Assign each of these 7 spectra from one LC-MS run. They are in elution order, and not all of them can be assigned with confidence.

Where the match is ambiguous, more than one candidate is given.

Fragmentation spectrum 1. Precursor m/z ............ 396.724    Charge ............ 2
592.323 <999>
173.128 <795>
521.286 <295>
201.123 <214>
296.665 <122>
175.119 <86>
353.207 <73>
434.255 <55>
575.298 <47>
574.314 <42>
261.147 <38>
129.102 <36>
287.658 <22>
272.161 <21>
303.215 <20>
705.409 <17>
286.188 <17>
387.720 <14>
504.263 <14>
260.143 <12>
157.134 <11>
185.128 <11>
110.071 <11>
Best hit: SLASMKR, probability 0.99
Labelled peaks:
157.134,int LA-CO
173.128,a2+
175.119,y1+
185.128,int LA
201.123,b2+
260.143,int MK
261.147,y4++
272.161,b3+
286.188,y2-NH3+
287.658,y5-H2O++
296.665,y5++
303.215,y2+
353.207,y6++
387.720,prec-H2O++
434.255,y3+
504.263,y4-NH3+
521.286,y4+
574.314,y5-H2O+
575.298,y5-NH3+
592.323,y5+
705.409,y6+

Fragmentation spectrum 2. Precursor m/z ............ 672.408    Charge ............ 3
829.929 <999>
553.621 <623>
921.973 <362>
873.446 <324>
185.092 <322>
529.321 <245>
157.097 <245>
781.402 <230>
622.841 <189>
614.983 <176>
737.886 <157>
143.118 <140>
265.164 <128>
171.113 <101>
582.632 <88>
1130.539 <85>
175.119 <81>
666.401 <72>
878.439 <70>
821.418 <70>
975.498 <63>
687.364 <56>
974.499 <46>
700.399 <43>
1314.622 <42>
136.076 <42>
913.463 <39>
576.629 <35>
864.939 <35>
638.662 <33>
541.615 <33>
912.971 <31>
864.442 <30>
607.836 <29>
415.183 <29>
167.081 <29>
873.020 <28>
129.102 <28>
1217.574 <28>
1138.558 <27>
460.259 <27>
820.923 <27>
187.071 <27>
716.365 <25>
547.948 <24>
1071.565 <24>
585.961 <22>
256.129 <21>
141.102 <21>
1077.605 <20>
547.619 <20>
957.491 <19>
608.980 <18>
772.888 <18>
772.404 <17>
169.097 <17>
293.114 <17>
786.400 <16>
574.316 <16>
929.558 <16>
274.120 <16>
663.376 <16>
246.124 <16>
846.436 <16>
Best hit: RIPEKLIPQVRPVANQR with an M+1 precursor, probability 0.40; else another sequence or form, probability 0.60
Labelled peaks:
175.119,y1+
529.321,b9-H2O++
574.316,y10-NH3++
666.401,prec-NH3+++
873.020,y15++
929.558,y16++

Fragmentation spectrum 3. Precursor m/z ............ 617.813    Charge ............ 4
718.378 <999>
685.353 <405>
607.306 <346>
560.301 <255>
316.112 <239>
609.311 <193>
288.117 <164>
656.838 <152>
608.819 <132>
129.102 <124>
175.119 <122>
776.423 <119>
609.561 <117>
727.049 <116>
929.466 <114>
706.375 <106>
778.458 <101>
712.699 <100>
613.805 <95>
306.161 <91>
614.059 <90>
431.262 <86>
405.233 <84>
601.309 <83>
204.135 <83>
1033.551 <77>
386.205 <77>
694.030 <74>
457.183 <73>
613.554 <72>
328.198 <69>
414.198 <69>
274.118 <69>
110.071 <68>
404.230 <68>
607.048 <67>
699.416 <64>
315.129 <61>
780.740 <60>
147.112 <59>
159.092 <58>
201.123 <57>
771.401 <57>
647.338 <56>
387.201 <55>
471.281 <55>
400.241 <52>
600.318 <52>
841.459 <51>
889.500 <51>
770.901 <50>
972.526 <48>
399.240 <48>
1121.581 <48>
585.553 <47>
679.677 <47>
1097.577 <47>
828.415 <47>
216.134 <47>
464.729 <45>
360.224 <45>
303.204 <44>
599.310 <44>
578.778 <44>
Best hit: [Delta:H(2)C(2)]-CWVNKRDEVVSQQNSRPSGPR, probability 0.35; else another sequence or form, probability 0.65
Labelled peaks:
159.092,Imm-W
175.119,y1+
288.117,a2+
316.112,b2+
464.729,b7++
578.778,b9++
585.553,y20++++
607.306,y11++
613.554,prec-NH3++++
613.805,prec-NH3++++ isotope
614.059,prec-NH3++++ 2nd isotope
647.338,y17+++
656.838,y12++
685.353,y18+++
706.375,y13++
718.378,y19+++
770.901,y14++
771.401,y14++ isotope
828.415,y15++

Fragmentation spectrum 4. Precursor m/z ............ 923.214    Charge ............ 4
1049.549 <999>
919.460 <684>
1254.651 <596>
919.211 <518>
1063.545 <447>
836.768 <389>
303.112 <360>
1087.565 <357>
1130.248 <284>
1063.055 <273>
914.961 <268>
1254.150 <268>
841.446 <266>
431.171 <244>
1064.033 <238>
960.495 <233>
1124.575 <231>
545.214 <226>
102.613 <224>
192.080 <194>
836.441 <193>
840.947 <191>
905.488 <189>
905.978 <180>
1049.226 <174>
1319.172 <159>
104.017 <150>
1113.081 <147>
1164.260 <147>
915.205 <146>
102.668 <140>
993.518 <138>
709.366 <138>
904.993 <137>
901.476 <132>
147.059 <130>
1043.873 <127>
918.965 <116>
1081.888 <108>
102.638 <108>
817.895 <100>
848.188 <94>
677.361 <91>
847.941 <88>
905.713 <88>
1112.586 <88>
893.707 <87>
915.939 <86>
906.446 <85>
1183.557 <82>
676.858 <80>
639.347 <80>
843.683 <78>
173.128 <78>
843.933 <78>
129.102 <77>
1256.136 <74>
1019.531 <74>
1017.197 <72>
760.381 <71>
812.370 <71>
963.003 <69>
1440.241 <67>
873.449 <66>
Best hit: C[Propionamide]QQNPAVNKEPWVSNDKSQLGGFVYRPGVSSAR, probability 0.40; else another sequence or form, probability 0.60
Labelled peaks:
147.059,a1+
303.112,b2+
431.171,b3+
545.214,b4+
639.347,y12-H2O++
676.858,y13++
677.361,y13++ isotope
812.370,b7+
817.895,b14-H2O++
836.441,y23+++
836.768,y23+++ isotope
840.947,y16++
841.446,y16++ isotope
904.993,y17++
905.488,y17++ isotope
918.965,prec-NH3++++
1019.531,y19++
1049.226,y29+++
1063.055,y20++
1112.586,y21++
1113.081,y21++ isotope
1183.557,b10+
1254.150,y23++
1254.651,y23++ isotope

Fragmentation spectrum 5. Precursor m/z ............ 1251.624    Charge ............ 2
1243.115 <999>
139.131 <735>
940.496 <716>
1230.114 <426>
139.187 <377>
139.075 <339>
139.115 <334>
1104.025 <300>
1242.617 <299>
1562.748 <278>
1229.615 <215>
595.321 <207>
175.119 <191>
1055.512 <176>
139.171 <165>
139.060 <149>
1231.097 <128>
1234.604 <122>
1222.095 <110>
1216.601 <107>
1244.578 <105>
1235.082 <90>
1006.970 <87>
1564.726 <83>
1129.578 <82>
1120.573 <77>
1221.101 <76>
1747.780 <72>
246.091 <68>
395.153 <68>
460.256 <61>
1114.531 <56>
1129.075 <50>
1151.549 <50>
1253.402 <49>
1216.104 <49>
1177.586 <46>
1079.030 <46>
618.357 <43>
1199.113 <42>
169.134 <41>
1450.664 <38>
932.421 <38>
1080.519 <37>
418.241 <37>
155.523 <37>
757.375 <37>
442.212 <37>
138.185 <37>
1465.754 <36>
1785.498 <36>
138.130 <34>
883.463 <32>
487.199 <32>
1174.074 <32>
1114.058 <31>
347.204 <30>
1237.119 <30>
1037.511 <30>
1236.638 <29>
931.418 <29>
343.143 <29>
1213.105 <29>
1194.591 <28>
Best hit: MNPVTFNC[Propionamide]TVLRDGHQSLAATR, probability 0.65; else another sequence or form, probability 0.35
Labelled peaks:
175.119,y1+
246.091,b2+
343.143,b3+
347.204,y3+
418.241,y4+
442.212,b4+
618.357,y6+
940.496,y9+
1037.511,y10-H2O+
1120.573,y20-NH3++
1129.075,y20++
1129.578,y20++ isotope
1177.586,y21-NH3++
1194.591,y11-NH3+
1242.617,prec-H2O++
1243.115,prec-NH3++
1562.748,b13+

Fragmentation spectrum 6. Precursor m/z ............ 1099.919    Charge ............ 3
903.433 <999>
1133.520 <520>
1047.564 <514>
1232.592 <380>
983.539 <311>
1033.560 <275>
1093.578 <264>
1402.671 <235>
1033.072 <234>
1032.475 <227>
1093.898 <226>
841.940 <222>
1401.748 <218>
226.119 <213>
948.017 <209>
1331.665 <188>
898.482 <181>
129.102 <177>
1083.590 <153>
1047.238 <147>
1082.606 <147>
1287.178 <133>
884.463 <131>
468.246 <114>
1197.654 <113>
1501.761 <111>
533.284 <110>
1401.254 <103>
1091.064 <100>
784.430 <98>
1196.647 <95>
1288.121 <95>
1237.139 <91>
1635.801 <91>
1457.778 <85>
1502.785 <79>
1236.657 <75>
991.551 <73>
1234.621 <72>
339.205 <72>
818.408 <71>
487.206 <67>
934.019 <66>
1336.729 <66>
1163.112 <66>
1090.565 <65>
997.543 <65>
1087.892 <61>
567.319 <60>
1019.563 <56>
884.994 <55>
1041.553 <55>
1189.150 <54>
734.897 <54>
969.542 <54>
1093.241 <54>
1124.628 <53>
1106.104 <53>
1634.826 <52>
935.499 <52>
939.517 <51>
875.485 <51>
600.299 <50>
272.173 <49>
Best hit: KAPGKSSAEQVLGTNVDIVAVVTEPGTDFNPR with an M+1 precursor, probability 0.90
Labelled peaks:
226.119,int APG
272.173,y2+
533.284,y4+
734.897,b15++
784.430,b16++
841.940,b17++
898.482,b18++
903.433,y8+
939.517,b19-NH3++
948.017,b19++
983.539,b20++
1032.475,y9+
1033.072,b21++
1082.606,b22++
1083.590,b11+
1093.578,prec-H2O+++
1093.898,prec-NH3+++
1124.628,b23-NH3++
1133.520,y10+
1189.150,b24-NH3++
1196.647,b12+
1197.654,b24++
1232.592,y11+
1236.657,b13-NH3+
1331.665,y12+
1336.729,b14-H2O+
1501.761,y14+

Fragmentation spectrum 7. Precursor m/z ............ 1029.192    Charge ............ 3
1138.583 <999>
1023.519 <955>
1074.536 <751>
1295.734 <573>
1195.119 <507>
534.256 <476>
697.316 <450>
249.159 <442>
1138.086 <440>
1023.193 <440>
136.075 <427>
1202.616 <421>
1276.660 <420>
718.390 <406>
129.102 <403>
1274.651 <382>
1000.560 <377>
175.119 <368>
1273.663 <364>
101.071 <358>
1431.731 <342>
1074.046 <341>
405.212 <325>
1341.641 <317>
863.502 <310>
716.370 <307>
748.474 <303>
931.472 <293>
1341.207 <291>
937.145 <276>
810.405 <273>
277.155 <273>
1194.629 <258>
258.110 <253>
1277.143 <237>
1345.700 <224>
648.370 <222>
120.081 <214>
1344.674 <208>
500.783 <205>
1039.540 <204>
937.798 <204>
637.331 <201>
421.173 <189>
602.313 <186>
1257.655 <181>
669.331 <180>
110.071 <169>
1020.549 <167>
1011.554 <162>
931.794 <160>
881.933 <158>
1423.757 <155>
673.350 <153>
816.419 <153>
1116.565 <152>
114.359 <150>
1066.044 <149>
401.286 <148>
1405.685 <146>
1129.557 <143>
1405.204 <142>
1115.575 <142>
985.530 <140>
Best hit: YLQEYIKTGINMAQSAASDHDFTVLIR with an M+1 precursor, probability 0.65; else YLQEYIKTGINMAQ[Deamidated]SAASDHDFTVLIR, probability 0.15; else YLQEYIKTGIN[Deamidated]MAQSAASDHDFTVLIR, probability 0.05
Labelled peaks under the best match:
101.071,Imm-Q
110.071,Imm-H
120.081,Imm-F
136.075,Imm-Y
175.119,y1+
249.159,a2+
258.110,int QE
277.155,b2+
401.286,y3+
405.212,b3+
421.173,int QEY
500.783,y8++
534.256,b4+
637.331,y11++
697.316,b5+
716.370,y13++
748.474,y6+
810.405,b6+
863.502,y7+
1000.560,y8+
1011.554,a8+
1023.193,prec-NH3+++
1023.519,y19++
1039.540,b8+
1074.046,y20++
1115.575,y9+
1129.557,y21-NH3++
1138.086,y21++
1138.583,y21++ isotope
1194.629,y22++
1202.616,y10+
1273.663,y11+
1344.674,y12+
1431.731,y13+

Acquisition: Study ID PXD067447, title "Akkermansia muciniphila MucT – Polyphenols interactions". Sample species: Akkermansia muciniphila ATCC BAA-835. The enzyme used for digestion was trypsin. Instrument used: Orbitrap Exploris 480. Fragmentation used: HCD.